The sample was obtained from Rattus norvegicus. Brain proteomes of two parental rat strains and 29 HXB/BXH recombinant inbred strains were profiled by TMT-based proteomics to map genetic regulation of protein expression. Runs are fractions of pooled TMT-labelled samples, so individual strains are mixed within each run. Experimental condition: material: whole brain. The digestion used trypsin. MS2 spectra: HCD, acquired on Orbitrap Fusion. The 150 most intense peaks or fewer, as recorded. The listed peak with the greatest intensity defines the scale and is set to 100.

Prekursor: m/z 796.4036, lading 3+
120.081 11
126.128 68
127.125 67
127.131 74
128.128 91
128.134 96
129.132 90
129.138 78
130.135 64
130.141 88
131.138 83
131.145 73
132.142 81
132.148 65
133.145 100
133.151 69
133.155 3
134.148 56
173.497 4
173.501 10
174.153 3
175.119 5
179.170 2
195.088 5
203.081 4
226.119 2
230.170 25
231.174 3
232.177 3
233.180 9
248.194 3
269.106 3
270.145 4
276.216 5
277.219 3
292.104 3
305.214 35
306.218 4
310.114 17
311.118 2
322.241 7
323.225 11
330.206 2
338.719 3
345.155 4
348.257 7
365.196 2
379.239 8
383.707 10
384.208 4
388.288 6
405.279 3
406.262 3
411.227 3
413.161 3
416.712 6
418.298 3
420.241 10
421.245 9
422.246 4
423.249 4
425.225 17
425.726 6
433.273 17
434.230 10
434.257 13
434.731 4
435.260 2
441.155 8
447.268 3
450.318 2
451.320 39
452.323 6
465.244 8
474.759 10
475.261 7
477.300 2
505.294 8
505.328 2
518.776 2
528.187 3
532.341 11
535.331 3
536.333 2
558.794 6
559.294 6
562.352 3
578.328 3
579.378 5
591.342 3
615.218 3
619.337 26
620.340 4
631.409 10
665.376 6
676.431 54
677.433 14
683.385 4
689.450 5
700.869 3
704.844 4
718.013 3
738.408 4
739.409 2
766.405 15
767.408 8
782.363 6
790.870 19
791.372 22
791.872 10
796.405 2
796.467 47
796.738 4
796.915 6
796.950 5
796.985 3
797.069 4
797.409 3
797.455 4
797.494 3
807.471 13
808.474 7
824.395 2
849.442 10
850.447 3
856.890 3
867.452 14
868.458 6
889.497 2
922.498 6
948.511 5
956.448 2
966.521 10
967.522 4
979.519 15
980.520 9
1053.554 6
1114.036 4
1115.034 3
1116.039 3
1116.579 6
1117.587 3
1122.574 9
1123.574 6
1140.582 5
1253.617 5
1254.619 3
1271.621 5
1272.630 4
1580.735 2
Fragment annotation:
120.081 → F immonium
126.128 → tag reporter
127.125 → tag reporter
127.131 → tag reporter
128.128 → tag reporter
128.134 → tag reporter
129.132 → tag reporter
129.138 → tag reporter
130.135 → tag reporter
130.141 → tag reporter
131.138 → tag reporter
131.145 → tag reporter
132.142 → tag reporter
132.148 → tag reporter
133.145 → tag reporter
133.151 → tag reporter
133.155 → tag reporter
134.148 → tag reporter
195.088 → internal HG
226.119 → internal PQ
269.106 → internal MH
305.214 → whole tag
306.218 → whole tag isotope
310.114 → internal HGD
311.118 → internal HGD isotope
330.206 → y3-17^2+
338.719 → y3^2+
406.262 → a1
413.161 → internal SMHG
434.257 → b1
435.260 → b1 isotope
441.155 → internal MHGD
451.320 → y1
452.323 → y1 isotope
477.300 → a2
505.294 → b2
558.794 → y7^2+
559.294 → y7^2+ isotope
562.352 → y2-17
579.378 → y2
591.342 → a3
619.337 → b3
620.340 → b3 isotope
676.431 → y3
677.433 → y3 isotope
704.844 → b10^2+
738.408 → a4
739.409 → a4 isotope
766.405 → b4
767.408 → b4 isotope
782.363 → b12-17^2+
790.870 → b12^2+
791.372 → b12^2+ isotope
791.872 → b12^2+ 2nd isotope
796.405 → precursor^3+
796.738 → precursor^3+ isotope
807.471 → y4
808.474 → y4 isotope
849.442 → b5-18
850.447 → b5-18 isotope
867.452 → b5
868.458 → b5 isotope
922.498 → y5
948.511 → b6-18
966.521 → b6
967.522 → b6 isotope
979.519 → y6
980.520 → y6 isotope
1053.554 → b7
1116.579 → y7
1117.587 → y7 isotope
1122.574 → b8-18
1123.574 → b8-18 isotope
1140.582 → b8
1253.617 → b9-18
1254.619 → b9-18 isotope
1271.621 → b9
1272.630 → b9 isotope
1580.735 → b12
First choice: [TMTpro]-EANFTVSSMHGDMPQK[TMTpro]
Certainty: confident
PTMs: a TMTpro tag on the N-terminus and a TMTpro tag on K16 | Molecular formula: C90[13C]14H165N23[15N]4O32S2 | Explained intensity: 81% | Cleavages seen: 15 of 15 | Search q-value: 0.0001 | Taxon: Rattus norvegicus | Stretches of unproven order: none